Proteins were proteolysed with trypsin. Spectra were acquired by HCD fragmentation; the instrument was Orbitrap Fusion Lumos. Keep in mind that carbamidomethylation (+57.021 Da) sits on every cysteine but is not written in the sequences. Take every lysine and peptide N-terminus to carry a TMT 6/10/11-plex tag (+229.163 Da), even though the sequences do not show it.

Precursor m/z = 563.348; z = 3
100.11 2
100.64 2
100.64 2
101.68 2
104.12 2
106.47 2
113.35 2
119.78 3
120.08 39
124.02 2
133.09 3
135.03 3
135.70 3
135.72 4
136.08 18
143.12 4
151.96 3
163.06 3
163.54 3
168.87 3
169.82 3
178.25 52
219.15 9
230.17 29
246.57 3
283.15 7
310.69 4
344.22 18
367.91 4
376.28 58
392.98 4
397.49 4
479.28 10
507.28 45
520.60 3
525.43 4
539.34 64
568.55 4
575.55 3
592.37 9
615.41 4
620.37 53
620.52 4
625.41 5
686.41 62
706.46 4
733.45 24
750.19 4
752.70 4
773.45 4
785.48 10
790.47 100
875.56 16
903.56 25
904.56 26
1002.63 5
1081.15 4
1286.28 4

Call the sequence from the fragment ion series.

With m/z 563.348 and charge 3+, the precursor has a neutral mass of 1687.022 Da.

y ladder, read from the C-terminal end, beginning with water plus a proton (19.018):
y1 376.28: +357.26 = K(+229.16)
y2 539.34: +163.06 = Y
y3 686.41: +147.07 = F
y4 785.48: +99.07 = V
MH+ minus the last y ion: 902.55 = residues not identified by this step

Starting from a proton (1.007), the b series reads from the N-terminus:
b1 344.22: +343.21 = N with the terminal +229.16
b2 507.28: +163.06 = Y
b3 620.37: +113.09 = L/I
b4 733.45: +113.08 = L/I
b5 790.47: +57.02 = G
b6 903.56: +113.09 = L/I
b7 1002.63: +99.07 = V
From the final b ion to the full peptide (MH+, water subtracted): 667.39 = residues not identified by this step

So the match is NYLLGLVFYK, and its mass works out to 1687.011 Da. The ladders do not distinguish L from I.

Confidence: 0.99
Peak annotations:
790.47 → b5
539.34 → y2
686.41 → y3
376.28 → y1
620.37 → b3
507.28 → b2
120.08 → imm. F
230.17 → intact tag
904.56 → b6 isotope
903.56 → b6
733.45 → b4
344.22 → b1
136.08 → imm. Y
875.56 → a6
785.48 → y4
479.28 → a2
592.37 → a3
1002.63 → b7